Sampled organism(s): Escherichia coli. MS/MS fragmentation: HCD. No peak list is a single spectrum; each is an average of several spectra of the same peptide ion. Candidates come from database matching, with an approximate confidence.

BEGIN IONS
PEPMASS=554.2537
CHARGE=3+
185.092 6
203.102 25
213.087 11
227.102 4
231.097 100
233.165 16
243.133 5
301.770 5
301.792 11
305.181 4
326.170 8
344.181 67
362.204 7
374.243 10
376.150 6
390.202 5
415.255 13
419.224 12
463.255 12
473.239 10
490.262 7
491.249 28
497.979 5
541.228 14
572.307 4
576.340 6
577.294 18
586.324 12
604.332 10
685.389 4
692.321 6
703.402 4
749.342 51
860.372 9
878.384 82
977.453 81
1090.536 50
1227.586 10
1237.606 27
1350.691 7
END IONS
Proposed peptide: T(+79.97)ELFLVEGDSAGGSAK (99%)
Mods: phosphorylation on T1
Chemical formula: C68H110N17O29P
Cleavages seen: 12 of 15
Protein's organism: Escherichia coli
Assignments:
213.087 b2-H3PO4
243.133 internal EL
305.181 y3
326.170 b3-H3PO4
362.204 y4
374.243 internal LFL
390.202 internal ELF
419.224 y5
473.239 b4-H3PO4
490.262 y6
577.294 y7
586.324 b5-H3PO4
685.389 b6-H3PO4
692.321 y8
749.342 y9
860.372 y10-H2O
878.384 y10
977.453 y11
1090.536 y12
1237.606 y13
1350.691 y14